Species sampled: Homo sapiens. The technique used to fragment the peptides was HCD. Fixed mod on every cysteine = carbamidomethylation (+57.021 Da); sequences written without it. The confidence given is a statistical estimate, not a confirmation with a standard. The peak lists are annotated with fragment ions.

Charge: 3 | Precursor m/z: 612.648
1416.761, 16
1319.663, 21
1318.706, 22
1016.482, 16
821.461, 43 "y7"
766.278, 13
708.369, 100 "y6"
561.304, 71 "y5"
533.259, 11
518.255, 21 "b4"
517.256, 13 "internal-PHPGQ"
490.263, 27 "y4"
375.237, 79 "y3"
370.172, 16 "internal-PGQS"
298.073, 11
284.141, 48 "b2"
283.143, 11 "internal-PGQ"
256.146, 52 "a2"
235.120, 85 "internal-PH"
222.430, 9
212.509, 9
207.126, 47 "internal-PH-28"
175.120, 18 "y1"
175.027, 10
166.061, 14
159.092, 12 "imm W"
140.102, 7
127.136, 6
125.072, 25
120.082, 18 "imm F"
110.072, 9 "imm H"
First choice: PWPHPGQSQLFADLSR, very high, 99%
PTMs: none
Chemical formula: C84H122N24O23
Calculated monoisotopic mass: 1834.9115 Da
Matched intensity: 78%
Organism: Homo sapiens
Precursor neutral mass: 1834.922 Da